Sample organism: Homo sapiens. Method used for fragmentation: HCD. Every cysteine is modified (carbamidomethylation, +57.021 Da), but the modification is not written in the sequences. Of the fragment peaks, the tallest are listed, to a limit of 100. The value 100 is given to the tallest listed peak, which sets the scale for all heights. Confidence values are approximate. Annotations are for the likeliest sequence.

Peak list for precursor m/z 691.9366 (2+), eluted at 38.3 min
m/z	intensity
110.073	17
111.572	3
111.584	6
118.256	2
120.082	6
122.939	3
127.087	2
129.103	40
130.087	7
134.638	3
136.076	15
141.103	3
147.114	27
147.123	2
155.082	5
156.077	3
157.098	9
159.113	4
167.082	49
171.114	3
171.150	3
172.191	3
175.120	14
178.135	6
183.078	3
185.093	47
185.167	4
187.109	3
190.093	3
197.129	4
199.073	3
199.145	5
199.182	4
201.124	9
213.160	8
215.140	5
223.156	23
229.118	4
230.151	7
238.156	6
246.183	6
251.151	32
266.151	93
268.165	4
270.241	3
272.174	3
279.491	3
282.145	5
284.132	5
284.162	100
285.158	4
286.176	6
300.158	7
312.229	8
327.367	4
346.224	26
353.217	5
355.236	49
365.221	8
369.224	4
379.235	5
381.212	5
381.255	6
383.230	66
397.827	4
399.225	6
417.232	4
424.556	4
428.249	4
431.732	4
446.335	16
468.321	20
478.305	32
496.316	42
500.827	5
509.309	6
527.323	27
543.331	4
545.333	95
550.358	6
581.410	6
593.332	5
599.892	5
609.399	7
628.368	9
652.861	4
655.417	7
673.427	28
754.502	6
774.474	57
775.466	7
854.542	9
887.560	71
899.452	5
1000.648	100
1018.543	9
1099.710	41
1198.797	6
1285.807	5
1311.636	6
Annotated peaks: 147.11 [y1 +K]; 246.18 [y2 +V]; 545.33 [y5 +PTT]; 673.43 [y6 +K]; 774.47 [y7 +T]; 887.56 [y8 +I]; 1000.65 [y9 +L]; 500.83 [y9++]; 1099.71 [y10 +V]; 550.36 [y10++]; 1198.80 [y11 +V]; 599.89 [y11++]; 1285.81 [y12 +S]; 185.09 [b2 +PS]; 284.16 [b3 +V]; 383.23 [b4 +V]; 496.32 [b5 +L]; 609.40 [b6 +I]; 129.10 [y1-H2O]; 130.09 [y1-NH3]; 527.32 [y5-H2O]; 655.42 [y6-H2O]; 167.08 [b2-H2O]; 266.15 [b3-H2O]; 365.22 [b4-H2O]; 478.31 [b5-H2O]; 157.10 [a2]; 355.24 [a4]; 468.32 [a5]; 159.11 [int(SV-CO)]; 171.15 [int(VV-CO)]; 185.17 [int(VL-CO)]; 187.11 [int(SV)]; 197.13 [int(IT-H2O)]; 199.15 [int(VV)]; 201.12 [int(TV)]; 213.16 [int(VL)]; 215.14 [int(IT)]; 230.15 [int(TK)]; 268.17 [int(SVV-H2O)]; 282.15 [int(PTT-H2O)]; 286.18 [int(SVV)]; 300.16 [int(PTT)]; 312.23 [int(VVL)]; 399.23 [int(PTTV)]; 428.25 [int(TKPT)]
Interpretation: PSVVLITKPTTVK, probability 99%
Mods: none | Calculated mass: 1381.8545 Da | Error: +3.0 ppm | Explained intensity: 77% | Bond coverage: 10 of 12 | Protein match: C2 domain-containing protein 2 (C2CD2, Q9Y426) | Location: 225-237 | Organism: Homo sapiens